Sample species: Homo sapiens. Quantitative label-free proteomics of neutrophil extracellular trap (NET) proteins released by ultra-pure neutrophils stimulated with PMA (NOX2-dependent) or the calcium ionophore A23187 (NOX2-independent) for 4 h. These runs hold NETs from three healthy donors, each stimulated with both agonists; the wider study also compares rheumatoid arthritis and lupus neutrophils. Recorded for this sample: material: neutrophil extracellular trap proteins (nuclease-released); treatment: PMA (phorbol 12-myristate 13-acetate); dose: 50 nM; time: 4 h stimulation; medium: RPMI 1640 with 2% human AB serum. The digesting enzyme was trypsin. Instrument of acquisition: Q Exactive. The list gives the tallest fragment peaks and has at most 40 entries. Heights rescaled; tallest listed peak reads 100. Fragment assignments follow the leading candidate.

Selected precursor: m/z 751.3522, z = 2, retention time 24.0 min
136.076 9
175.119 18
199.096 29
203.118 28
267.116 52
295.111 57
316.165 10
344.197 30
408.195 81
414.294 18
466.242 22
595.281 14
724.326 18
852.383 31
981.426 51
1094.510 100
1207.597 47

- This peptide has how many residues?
  A total of 11 residues.

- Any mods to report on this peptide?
  Yes, it bears oxidation on M1.

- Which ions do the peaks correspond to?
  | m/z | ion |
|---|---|
| 136.076 | immonium Y |
| 175.119 | y1 |
| 267.116 | a2 |
| 295.111 | b2 |
| 344.197 | b3-CH4SO |
| 408.195 | b3 |
| 466.242 | y3 |
| 595.281 | y4 |
| 724.326 | y5 |
| 852.383 | y6 |
| 981.426 | y7 |
| 1094.510 | y8 |
| 1207.597 | y9 |

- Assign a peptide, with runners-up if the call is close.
  * M(ox)FILEQEEYQR (99%)